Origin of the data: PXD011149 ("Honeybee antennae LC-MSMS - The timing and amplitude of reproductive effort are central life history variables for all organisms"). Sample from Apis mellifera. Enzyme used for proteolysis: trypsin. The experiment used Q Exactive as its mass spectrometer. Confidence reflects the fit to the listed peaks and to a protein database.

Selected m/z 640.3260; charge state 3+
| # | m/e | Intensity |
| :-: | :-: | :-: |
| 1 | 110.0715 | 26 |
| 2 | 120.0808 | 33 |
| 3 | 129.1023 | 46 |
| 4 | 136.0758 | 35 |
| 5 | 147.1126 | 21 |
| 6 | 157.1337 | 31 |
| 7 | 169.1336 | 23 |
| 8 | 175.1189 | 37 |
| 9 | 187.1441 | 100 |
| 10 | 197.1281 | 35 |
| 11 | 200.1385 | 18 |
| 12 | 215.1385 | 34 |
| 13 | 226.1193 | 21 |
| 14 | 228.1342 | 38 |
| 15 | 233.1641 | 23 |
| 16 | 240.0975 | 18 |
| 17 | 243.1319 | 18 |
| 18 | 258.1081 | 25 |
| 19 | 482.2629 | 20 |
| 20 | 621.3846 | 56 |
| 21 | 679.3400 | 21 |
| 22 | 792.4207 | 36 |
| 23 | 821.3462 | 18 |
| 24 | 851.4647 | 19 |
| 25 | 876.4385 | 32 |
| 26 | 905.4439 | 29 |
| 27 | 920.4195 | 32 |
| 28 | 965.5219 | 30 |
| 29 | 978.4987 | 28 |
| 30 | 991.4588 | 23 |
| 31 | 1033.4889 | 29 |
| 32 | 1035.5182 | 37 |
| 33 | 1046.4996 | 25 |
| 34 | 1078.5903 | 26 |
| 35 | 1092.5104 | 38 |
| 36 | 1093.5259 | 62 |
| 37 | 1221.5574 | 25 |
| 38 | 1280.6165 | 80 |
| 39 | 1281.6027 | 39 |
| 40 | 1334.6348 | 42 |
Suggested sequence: TIEQILETDKEDESLR 90%
Modifications: none
Calculated monoisotopic mass: 1917.9531 Da
Precursor error: +1.6 ppm
Intensity explained: 28%
Backbone bonds with an ion: 7 of 15
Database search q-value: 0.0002
Protein: Rho GDP-dissociation inhibitor 3 (LOC409741, A0A7M7MP93)
Organism: Apis mellifera
Measured neutral mass: 1917.956 Da
Residues whose order the peaks leave open: T1-I2, E3-I5, K10-L15
Fragment assignments: y1 at 175.1189, a2 at 187.1441, b2-H2O at 197.1281, b2 at 215.1385, y7 at 876.4385, y8 at 991.4588, y9 at 1092.5104, y10 at 1221.5574, y11 at 1334.6348